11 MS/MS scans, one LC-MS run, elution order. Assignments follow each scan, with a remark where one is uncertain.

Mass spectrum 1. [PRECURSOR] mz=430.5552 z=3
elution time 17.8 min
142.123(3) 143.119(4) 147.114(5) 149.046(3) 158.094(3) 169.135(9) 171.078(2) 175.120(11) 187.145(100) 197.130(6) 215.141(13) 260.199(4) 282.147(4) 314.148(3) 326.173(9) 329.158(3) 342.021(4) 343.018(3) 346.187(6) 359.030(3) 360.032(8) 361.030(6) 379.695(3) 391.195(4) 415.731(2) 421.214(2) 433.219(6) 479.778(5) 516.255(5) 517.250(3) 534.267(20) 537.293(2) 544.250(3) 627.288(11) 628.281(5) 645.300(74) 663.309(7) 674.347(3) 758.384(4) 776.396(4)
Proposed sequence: ESDKRPSVSER [90%]
PTMs: none
Organism: Bombyx mori
Order not shown by the fragments: E1-S2, P6-V8, S9-E10
Peak assignments:
y1: 175.120
y8²⁺: 479.778
y3: 391.195
y1-NH3: 158.094
y6: 674.347
y7²⁺: 415.731
y9²⁺: 537.293

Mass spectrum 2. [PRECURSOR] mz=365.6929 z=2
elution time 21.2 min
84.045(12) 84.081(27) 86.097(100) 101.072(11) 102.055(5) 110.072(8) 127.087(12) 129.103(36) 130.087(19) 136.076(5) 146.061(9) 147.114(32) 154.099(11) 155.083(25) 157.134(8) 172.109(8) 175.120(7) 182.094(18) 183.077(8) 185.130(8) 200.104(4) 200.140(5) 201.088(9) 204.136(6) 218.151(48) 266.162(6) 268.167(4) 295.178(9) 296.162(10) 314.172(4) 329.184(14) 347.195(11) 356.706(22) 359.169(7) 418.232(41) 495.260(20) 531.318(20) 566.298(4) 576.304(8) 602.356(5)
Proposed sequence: GPSGLDGK [90%]
PTMs: none
Organism: Bombyx mori
Order not shown by the fragments: G1-P2, S3-D6
Peak assignments:
immonium L/I: 86.097
y1-H2O: 129.103
y1: 147.114
immonium K-NH3: 84.081
b2: 155.083
y1-NH3: 130.087
a2: 127.087
y6: 576.304
y2: 204.136

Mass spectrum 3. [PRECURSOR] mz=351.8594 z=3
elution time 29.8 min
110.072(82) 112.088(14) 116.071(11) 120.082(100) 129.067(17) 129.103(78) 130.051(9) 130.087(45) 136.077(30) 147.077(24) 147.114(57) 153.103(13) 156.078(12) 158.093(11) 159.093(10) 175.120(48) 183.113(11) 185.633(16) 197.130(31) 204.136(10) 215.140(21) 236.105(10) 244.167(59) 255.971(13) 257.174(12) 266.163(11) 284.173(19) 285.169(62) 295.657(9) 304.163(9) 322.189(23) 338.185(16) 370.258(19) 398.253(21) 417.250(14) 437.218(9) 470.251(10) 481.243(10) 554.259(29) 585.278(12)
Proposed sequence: RQIADWHK [99%]
PTMs: none
Organism: Bombyx mori
Order not shown by the fragments: R1-Q2
Peak assignments:
immonium H: 110.072
y1-H2O: 129.103
b2: 285.169
y1: 147.114
y1-NH3: 130.087
b3: 398.253
a3: 370.258
y2: 284.173
immonium R-NH3: 112.088
y4: 585.278
a2: 257.174
y2-H2O: 266.163
y3: 470.251
immonium W: 159.093

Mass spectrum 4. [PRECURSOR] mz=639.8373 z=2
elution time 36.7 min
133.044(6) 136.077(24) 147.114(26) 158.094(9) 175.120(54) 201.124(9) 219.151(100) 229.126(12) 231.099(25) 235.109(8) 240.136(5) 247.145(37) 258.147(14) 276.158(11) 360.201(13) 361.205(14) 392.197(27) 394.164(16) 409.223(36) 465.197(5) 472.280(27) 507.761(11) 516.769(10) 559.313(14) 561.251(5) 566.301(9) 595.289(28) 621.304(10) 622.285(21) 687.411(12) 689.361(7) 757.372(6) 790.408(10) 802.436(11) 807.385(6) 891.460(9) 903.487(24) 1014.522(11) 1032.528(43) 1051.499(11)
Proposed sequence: FVETDKSPVEK [99%]
PTMs: none
Organism: Bombyx mori
Order not shown by the fragments: P8-V9
Peak assignments:
a2: 219.151
y9: 1032.528
b2: 247.145
y4: 472.280
y1: 147.114
int(ET): 231.099
y8: 903.487
y2-H2O: 258.147
y5: 559.313
y6: 687.411
y2: 276.158
y9-H2O: 1014.522
y9-H2O²⁺: 507.761
y7: 802.436
y9²⁺: 516.769
y10²⁺: 566.301

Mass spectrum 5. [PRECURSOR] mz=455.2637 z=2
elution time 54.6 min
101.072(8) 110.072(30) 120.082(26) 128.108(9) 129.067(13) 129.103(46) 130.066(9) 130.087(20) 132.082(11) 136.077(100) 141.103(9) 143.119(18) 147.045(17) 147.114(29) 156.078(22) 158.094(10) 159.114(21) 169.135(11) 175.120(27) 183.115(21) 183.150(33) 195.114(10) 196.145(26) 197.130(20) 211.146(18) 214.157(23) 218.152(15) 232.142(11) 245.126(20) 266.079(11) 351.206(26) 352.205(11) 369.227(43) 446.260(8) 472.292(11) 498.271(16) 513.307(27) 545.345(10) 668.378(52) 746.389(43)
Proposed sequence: QIGIEPPR [99%]
PTMs: none
Organism: Bombyx mori
Order not shown by the fragments: Q1-I2, G3-I4
Peak assignments:
y6: 668.378
y3: 369.227
y1: 175.120
a2: 214.157
y4: 498.271
y1-NH3: 158.094
p-H2O²⁺: 446.260
a1: 101.072

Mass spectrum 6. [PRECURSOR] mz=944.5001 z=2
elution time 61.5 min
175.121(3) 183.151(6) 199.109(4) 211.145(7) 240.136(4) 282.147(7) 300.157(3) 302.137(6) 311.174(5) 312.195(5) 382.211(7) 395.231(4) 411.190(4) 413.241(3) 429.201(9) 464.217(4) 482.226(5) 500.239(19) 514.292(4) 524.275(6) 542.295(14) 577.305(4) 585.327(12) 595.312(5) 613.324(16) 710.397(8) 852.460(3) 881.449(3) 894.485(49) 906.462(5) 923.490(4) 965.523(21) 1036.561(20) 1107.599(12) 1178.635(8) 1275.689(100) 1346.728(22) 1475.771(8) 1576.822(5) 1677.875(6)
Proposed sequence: LPTTEAPAAAAPSPAPAAQR [90%]
PTMs: none
Organism: Bombyx mori
Order not shown by the fragments: L1-P2, P12-S13, P14-Q19
Peak assignments:
y14: 1275.689
y9: 894.485
y15: 1346.728
y10: 965.523
y11: 1036.561
int(PTTEA): 500.239
b6: 613.324
a6: 585.327
y12: 1107.599
int(PTTE): 429.201
y7: 710.397
y13: 1178.635
y16: 1475.771
int(PAAAA): 382.211
b2: 211.145
int(PSP): 282.147
a2: 183.151
b5-H2O: 524.275
y18: 1677.875
int(TEA): 302.137
int(APAA): 311.174
y17: 1576.822
b6-H2O: 595.312
b3: 312.195
int(APA): 240.136
b4-H2O: 395.231
int(PT): 199.109
b10: 923.490
b4: 413.241
y1: 175.121
int(PTT): 300.157
b9: 852.460

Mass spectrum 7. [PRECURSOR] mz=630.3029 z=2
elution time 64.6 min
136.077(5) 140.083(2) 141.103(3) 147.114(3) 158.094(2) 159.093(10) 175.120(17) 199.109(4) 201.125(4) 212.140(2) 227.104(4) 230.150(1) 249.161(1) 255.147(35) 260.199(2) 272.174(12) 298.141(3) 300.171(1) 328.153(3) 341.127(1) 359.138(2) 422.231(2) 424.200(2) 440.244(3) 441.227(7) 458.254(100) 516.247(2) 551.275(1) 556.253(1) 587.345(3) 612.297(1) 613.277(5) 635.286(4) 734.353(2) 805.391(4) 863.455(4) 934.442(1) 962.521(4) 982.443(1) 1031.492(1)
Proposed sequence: DIPEAVAEAC[Carbamidomethyl]GK [90%]
PTMs: carbamidomethylation on C10
Organism: Bombyx mori
Order not shown by the fragments: D1-I2, A7-G11
Peak assignments:
y8: 805.391
a2: 201.125
y6: 635.286
y1: 147.114
y10²⁺: 516.247
y7: 734.353
y9: 934.442
y10: 1031.492

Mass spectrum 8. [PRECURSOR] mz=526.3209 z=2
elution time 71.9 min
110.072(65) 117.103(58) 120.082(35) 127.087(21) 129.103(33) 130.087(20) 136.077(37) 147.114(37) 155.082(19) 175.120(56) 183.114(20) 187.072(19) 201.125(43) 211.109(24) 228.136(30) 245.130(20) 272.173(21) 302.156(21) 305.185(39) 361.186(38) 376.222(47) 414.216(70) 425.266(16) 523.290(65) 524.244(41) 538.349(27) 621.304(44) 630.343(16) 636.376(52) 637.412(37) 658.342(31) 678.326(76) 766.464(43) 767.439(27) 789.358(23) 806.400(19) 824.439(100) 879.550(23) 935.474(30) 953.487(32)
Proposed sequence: ATLEVIHLR [99%]
PTMs: none
Order not shown by the fragments: A1-T2, E4-V5, H7-L8
Peak assignments:
immonium H: 110.072
y1: 175.120
y6: 766.464
y4: 538.349
y7: 879.550
b2-H2O: 155.082
y3: 425.266
Further peaks fit a co-eluting peptide: VQGMLFAGTK/2 at m/z 526.29, with y1 147.114, b2 228.136, y3 305.185, y4 376.222, y5 523.290, y6 636.376, y8 824.439

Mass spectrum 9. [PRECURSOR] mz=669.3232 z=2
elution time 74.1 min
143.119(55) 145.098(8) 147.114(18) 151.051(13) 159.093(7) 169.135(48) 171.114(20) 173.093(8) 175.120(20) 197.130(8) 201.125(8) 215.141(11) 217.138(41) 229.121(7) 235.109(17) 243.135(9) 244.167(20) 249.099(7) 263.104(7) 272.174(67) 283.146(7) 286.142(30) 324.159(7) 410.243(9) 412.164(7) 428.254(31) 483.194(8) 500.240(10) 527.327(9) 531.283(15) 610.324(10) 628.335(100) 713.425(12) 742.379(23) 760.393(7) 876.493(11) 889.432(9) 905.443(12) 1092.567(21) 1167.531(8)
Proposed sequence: GIDFYNPPEASK [99%]
PTMs: none
Organism: Bombyx mori
Order not shown by the fragments: G1-I2, P8-S11
Peak assignments:
y6: 628.335
a2: 143.119
b3: 286.142
y7: 742.379
b2: 171.114
y1: 147.114
y5: 531.283
y8: 905.443
y6-H2O: 610.324
y10: 1167.531
int(PPE): 324.159

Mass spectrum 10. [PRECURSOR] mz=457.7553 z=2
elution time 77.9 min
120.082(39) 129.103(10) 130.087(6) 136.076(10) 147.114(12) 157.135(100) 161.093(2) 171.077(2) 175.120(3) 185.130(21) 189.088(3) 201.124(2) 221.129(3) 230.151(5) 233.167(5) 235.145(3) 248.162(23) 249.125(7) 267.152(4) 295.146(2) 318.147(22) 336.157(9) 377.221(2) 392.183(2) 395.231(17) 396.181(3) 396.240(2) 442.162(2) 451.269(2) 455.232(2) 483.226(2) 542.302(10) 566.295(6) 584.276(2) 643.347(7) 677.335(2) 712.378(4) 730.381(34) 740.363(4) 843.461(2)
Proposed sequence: ALSTFFTK [99%]
PTMs: none
Organism: Bombyx mori
Order not shown by the fragments: none
Peak assignments:
a2: 157.135
immonium F: 120.082
y6: 730.381
y2: 248.162
int(STF-H2O): 318.147
b2: 185.130
y3: 395.231
y1: 147.114
y4: 542.302
y1-H2O: 129.103
int(STF): 336.157
y5: 643.347
int(TF): 249.125
y1-NH3: 130.087
y2-H2O: 230.151
int(FF-CO): 267.152
int(ST): 189.088
int(TF-CO): 221.129
y3-H2O: 377.221
int(FF): 295.146
int(ST-H2O): 171.077
int(ST-CO): 161.093
int(STFF): 483.226
int(LS): 201.124
y7: 843.461

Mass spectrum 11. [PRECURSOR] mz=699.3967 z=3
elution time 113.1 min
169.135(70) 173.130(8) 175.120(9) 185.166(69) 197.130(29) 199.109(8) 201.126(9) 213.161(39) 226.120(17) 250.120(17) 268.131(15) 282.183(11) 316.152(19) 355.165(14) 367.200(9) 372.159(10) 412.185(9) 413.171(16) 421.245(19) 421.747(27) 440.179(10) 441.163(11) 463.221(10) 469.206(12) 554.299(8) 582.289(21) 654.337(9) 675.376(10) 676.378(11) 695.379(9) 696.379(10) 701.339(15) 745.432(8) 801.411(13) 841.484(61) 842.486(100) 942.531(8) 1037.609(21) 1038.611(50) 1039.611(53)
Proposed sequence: IVSLDFPTSVPVPQENLIK [60%]
Peak assignments:
a2: 185.166
y7: 841.484
b2: 213.161
int(PQENL): 582.289
y9: 1037.609
int(SLD): 316.152
y7²⁺: 421.245
int(PQE): 355.165
int(PQEN): 469.206
b3-H2O: 282.183
int(SLDF): 463.221
b6: 675.376
int(PQENLI): 695.379

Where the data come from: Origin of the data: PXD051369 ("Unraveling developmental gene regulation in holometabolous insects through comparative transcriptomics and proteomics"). The sample was obtained from Bombyx mori. Recorded for this sample: material: whole animal; time: egg, freshly laid (white); stage: egg. Enzyme used for proteolysis: trypsin. The spectra come from Orbitrap Exploris 480, and fragmentation was by HCD.